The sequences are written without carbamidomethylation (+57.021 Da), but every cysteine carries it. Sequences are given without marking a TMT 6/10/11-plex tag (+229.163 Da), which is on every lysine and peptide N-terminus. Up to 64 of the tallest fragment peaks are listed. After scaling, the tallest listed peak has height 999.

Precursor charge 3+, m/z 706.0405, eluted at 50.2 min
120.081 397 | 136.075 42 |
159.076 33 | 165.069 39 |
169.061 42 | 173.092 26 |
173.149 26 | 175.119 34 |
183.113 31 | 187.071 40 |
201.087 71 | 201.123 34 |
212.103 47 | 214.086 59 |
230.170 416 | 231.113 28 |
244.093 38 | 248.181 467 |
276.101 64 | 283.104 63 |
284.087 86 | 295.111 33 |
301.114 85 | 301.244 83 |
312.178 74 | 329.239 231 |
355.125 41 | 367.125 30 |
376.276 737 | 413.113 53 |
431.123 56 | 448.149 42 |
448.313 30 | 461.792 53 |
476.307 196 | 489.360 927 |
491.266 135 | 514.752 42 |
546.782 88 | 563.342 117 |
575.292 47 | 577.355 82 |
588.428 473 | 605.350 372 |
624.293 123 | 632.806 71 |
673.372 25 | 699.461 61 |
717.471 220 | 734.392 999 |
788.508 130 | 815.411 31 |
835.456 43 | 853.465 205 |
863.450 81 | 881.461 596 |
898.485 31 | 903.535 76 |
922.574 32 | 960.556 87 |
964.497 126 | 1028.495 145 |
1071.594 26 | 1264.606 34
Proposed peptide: VFEEFM[Oxidation]QGDAEVLK 99%
Theoretical neutral mass: 2115.0964 Da; Error: +1.5 ppm; Cleavages seen: 13 of 13; Protein match: Inositol-trisphosphate 3-kinase A (Itpka, P17105); Protein positions: 356-369; Neutral mass: 2115.100 Da; Order not shown by the fragments: none
Ion assignments: imm(F) at 120.08, int(DA-CO) at 159.08, int(AE-CO) at 173.09, int(DA) at 187.07, int(AE) at 201.09, intact tag at 230.17, int(GDA) at 244.09, int(M[Oxidation]Q) at 276.10, int(FM[Oxidation]) at 295.11, int(QGD) at 301.11, a1 at 301.24, b1 at 329.24, y1 at 376.28, int(M[Oxidation]QGD) at 448.15, a2 at 448.31, b2 at 476.31, y2 at 489.36, a3 at 577.36, y3 at 588.43, b3 at 605.35, y4-H2O at 699.46, y4 at 717.47, b4 at 734.39, y5 at 788.51, a5 at 853.47, b5-H2O at 863.45, b5 at 881.46, y6 at 903.54, y7 at 960.56, b6-CH4SO at 964.50, b6 at 1028.50, y8-NH3 at 1071.59, b9-CH4SO at 1264.61

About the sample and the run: The sample was sourced from Rattus norvegicus. Recorded for this sample: material: whole brain. Enzymatic digestion was performed using trypsin. Acquisition: HCD on Orbitrap Fusion.